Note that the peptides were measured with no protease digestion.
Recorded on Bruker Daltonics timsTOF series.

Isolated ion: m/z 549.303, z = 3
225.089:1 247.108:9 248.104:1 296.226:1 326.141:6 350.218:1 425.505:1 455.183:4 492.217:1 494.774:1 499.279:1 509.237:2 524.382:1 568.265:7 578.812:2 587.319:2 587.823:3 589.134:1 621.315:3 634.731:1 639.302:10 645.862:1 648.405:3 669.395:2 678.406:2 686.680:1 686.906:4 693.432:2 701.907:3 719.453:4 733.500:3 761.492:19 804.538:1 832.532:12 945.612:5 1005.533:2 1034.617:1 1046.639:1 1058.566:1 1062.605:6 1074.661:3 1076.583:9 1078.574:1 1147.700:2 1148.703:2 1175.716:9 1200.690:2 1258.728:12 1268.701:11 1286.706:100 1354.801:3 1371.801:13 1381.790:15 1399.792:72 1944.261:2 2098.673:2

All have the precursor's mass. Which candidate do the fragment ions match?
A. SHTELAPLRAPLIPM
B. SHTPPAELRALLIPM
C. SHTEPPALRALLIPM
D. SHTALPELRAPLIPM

The answer is SHTELAPLRAPLIPM, option A.

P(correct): 0.99
Peak annotations: {"247.108": "y2", "326.141": "b3", "455.183": "b4", "568.265": "b5", "639.302": "b6", "1005.533": "b9", "1076.583": "b10", "587.319": "b11²⁺", "1286.706": "b12", "1399.792": "b13", "1058.566": "b10-H2O", "1268.701": "b12-H2O", "1381.790": "b13-H2O", "1258.728": "a12", "1371.801": "a13", "648.405": "int(PLRAPL)"}